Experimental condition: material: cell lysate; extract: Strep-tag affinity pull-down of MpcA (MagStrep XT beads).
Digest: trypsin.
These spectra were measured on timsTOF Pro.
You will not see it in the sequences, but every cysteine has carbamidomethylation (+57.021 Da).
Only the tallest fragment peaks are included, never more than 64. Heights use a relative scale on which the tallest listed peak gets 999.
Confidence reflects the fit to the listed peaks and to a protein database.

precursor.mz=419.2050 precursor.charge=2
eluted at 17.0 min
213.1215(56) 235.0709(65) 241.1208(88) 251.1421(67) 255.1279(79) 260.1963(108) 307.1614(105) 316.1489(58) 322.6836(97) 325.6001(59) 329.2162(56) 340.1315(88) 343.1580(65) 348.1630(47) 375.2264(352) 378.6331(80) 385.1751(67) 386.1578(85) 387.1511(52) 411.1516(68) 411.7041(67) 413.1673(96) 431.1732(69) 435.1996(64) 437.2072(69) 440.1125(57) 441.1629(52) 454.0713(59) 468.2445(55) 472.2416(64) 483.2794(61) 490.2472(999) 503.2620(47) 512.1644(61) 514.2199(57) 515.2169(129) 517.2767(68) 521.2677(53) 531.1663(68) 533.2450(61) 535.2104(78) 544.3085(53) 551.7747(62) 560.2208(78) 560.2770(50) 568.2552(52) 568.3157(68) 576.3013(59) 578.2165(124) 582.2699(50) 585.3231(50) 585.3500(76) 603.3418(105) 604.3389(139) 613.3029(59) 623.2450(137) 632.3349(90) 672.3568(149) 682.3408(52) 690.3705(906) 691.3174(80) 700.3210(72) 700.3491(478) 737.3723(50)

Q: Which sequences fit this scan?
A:
1) M(+15.99)SIDDLK 99%

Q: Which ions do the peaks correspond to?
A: 235.0709 -> b2, 260.1963 -> y2, 348.1630 -> b3, 375.2264 -> y3, 472.2416 -> y4-H2O, 490.2472 -> y4, 514.2199 -> b5-CH4SO, 578.2165 -> b5, 585.3231 -> y5-H2O, 603.3418 -> y5, 672.3568 -> y6-H2O, 690.3705 -> y6

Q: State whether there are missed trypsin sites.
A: No missed cleavages.

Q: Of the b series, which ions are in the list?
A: b2, b3 and b5.